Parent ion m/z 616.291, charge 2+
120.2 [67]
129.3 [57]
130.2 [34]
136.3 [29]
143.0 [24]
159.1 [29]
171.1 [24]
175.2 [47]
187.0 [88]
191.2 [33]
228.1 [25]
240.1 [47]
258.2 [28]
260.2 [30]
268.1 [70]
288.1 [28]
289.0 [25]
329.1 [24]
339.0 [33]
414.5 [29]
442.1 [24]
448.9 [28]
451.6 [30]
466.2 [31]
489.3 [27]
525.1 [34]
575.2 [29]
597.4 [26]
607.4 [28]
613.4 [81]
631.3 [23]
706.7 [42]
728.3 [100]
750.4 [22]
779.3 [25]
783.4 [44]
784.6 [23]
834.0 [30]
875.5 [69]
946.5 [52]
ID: EGVAFDFGAYR 0.99
Modifications: none; Explained intensity: 42%; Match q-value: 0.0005; Organism: Methylorubrum extorquens; Residues whose order the peaks leave open: E1-G2, G8-Y10
Peak labels:
- 728.3: y6
- 187.0: b2
- 613.4: y5
- 875.5: y7
- 120.2: imm F
- 946.5: y8
- 175.2: y1
- 466.2: y4
- 136.3: imm Y
- 159.1: a2
- 607.4: parent-H2O++
- 258.2: a3

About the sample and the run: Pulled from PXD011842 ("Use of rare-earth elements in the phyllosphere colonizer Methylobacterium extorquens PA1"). Origin (species): Methylorubrum extorquens PA1. Sample conditions: strain: PA1; material: bacterial cells. Digest: trypsin. Instrument and fragmentation method: Orbitrap Fusion, HCD. Fragments were measured at unit resolution, so match them within 0.5 m/z.